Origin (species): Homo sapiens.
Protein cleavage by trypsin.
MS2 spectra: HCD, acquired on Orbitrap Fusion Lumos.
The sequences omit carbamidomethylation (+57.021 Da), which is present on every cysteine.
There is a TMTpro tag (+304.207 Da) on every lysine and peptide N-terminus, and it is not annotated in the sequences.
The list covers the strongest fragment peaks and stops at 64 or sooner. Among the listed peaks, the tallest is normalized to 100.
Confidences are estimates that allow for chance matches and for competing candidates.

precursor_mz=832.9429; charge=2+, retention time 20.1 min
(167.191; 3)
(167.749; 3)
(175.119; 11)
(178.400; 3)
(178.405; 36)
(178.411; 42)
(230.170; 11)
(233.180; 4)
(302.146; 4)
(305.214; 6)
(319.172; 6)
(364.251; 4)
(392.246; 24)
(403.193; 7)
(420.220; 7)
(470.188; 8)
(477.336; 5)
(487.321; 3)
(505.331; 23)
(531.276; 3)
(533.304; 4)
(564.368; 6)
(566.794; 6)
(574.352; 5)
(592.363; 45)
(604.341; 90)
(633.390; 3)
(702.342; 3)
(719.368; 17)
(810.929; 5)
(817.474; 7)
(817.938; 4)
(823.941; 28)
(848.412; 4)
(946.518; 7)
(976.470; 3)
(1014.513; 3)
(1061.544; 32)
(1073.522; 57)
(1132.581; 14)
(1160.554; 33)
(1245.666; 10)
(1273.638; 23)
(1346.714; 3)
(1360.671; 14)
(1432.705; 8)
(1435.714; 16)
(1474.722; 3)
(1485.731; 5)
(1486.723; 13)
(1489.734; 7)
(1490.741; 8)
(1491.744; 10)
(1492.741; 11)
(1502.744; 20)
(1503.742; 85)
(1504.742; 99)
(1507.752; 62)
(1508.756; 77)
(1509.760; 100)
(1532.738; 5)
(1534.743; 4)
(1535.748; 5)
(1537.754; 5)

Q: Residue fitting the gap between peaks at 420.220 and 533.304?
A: That is a gap of 113.084, so it matches leucine or isoleucine (L/I) (residue mass 113.084).

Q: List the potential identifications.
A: SLSPQEDALTGSR
Assignment confidence: 99%

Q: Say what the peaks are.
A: y(1) at 175.119, y(3)-NH3 at 302.146, intact tag at 305.214, y(3) at 319.172, a(1) at 364.251, b(1) at 392.246, y(4)-NH3 at 403.193, y(4) at 420.220, int(PQED) at 470.188, a(2) at 477.336, b(2)-H2O at 487.321, b(2) at 505.331, y(5) at 533.304, a(3) at 564.368, b(3)-H2O at 574.352, b(3) at 592.363, y(6) at 604.341, y(7)-NH3 at 702.342, y(7) at 719.368, b(5) at 817.474, parent-H2O 2+ at 823.941, y(8) at 848.412, b(6) at 946.518, y(9) at 976.470, b(7) at 1061.544, y(10) at 1073.522, b(8) at 1132.581, y(11) at 1160.554, b(9) at 1245.666, y(12) at 1273.638, b(10) at 1346.714

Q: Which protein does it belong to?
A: Molybdenum cofactor sulfurase (MOCOS, Q96EN8), residues 528 to 540.

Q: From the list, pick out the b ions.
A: b1, b2, b3, b5, b6, b7, b8, b9 and b10.